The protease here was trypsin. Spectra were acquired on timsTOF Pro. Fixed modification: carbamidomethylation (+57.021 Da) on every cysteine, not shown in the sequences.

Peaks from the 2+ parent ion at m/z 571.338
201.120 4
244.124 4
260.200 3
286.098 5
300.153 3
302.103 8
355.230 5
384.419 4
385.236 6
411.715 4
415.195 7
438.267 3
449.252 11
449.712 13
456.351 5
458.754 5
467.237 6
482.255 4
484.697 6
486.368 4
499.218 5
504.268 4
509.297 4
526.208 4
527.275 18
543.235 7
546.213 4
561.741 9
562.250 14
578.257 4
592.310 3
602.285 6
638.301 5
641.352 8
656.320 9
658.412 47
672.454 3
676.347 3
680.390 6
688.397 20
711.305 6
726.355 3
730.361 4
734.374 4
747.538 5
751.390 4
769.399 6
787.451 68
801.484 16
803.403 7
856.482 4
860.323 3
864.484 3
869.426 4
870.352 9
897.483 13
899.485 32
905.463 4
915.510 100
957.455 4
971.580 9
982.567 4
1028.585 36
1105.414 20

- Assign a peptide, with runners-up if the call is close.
  LIQEGDILLK (confident)

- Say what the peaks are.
  260.200 -> y2; 486.368 -> y4; 658.412 -> y6; 787.451 -> y7; 915.510 -> y8; 1028.585 -> y9; 355.230 -> b3; 656.320 -> b6; 769.399 -> b7; 897.483 -> y8-H2O; 449.252 -> y8-H2O(2+); 638.301 -> b6-H2O; 751.390 -> b7-H2O; 864.484 -> b8-H2O

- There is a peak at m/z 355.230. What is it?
  For m/z 355.230, the assignment is b3: the first 3 residues (LIQ), charge 1+.